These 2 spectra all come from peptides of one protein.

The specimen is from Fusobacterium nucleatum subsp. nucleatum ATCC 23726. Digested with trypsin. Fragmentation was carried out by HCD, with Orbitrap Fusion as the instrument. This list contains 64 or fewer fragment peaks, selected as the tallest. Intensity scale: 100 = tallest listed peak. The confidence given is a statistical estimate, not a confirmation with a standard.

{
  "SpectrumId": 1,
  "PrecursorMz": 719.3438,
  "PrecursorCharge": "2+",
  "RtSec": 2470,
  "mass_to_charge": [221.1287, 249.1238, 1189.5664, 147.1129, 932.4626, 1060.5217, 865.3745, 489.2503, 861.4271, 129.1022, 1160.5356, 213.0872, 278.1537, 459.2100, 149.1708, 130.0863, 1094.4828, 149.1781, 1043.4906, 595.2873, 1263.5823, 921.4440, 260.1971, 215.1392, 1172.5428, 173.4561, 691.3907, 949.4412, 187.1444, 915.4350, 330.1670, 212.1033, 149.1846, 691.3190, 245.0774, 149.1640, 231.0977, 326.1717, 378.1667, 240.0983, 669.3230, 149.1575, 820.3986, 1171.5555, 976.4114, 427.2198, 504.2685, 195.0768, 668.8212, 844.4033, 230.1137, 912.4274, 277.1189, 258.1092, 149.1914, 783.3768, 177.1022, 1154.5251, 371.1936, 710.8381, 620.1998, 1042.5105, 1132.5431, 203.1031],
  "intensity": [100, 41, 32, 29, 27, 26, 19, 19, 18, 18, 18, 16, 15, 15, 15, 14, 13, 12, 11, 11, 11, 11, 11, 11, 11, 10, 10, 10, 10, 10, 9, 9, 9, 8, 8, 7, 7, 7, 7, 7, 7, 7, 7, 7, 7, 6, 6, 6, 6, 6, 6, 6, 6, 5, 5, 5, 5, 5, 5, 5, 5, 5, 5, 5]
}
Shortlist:
#1 TFEQASREPNMK | firm
Peak annotations: y1-H2O+ (129.1022), y1-NH3+ (130.0863), y1+ (147.1129), int. PN (212.1033), a2+ (221.1287), int. EQ-CO (230.1137), int. EQ-H2O (240.0983), b2+ (249.1238), int. EQ (258.1092), int. FE (277.1189), y2+ (278.1537), b3+ (378.1667), y4+ (489.2503), y10++ (595.2873), y11++ (668.8212), y11++ iso1 (669.3230), p-NH3++ (710.8381), b7+ (820.3986), y7-NH3+ (844.4033), y7+ (861.4271), y8-NH3+ (915.4350), a8+ (921.4440), y8+ (932.4626), b8+ (949.4412), y9-H2O+ (1042.5105), y9-NH3+ (1043.4906), y9+ (1060.5217), a10+ (1132.5431), b10+ (1160.5356), y10-H2O+ (1171.5555), y10-NH3+ (1172.5428), y10+ (1189.5664)

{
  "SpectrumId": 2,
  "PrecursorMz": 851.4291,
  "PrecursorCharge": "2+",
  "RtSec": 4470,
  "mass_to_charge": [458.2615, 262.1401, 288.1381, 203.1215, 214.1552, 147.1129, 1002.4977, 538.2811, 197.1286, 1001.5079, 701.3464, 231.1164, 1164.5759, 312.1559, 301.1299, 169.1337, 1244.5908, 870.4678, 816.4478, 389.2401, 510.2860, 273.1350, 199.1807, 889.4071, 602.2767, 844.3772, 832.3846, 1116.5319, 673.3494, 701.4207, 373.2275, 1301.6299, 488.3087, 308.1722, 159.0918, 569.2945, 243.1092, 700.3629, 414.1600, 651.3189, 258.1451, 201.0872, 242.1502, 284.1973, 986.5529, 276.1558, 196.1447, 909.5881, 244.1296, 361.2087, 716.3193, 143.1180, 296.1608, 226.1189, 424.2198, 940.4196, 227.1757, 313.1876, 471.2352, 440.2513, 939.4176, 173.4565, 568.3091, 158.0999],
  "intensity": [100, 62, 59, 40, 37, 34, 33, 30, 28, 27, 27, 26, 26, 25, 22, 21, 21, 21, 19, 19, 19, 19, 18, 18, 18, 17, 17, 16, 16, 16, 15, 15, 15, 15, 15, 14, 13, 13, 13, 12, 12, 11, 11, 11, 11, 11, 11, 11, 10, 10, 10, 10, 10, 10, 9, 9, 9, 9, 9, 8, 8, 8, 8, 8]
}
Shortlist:
#1 MVGIHYMGINQPVDK | firm
Peak annotations: y1+ (147.1129), int. PV-CO (169.1337), int. PV (197.1286), a2+ (203.1215), int. QP (226.1189), b2+ (231.1164), int. NQ (243.1092), y2-H2O+ (244.1296), y2+ (262.1401), int. HY-CO (273.1350), b3+ (288.1381), int. HY (301.1299), int. GIH (308.1722), int. PVD (312.1559), y3+ (361.2087), y4-H2O+ (440.2513), y4+ (458.2615), int. GIHY (471.2352), a5+ (510.2860), b5+ (538.2811), y5-H2O+ (568.3091), y5-NH3+ (569.2945), y11++ (651.3189), a6+ (673.3494), y6+ (700.3629), b6+ (701.3464), b7+ (832.3846), y8+ (870.4678), b8+ (889.4071), y9+ (1001.5079), b9+ (1002.4977), b10+ (1116.5319), y10+ (1164.5759), b11+ (1244.5908), y11+ (1301.6299)

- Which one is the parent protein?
  Anaerobic ribonucleoside-triphosphate reductase (nrdD, D5RA83).

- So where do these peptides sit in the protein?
  TFEQASREPNMK (26-37), MVGIHYMGINQPVDK (651-665).

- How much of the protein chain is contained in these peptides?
  They account for 27 of the protein's 728 residues (4%).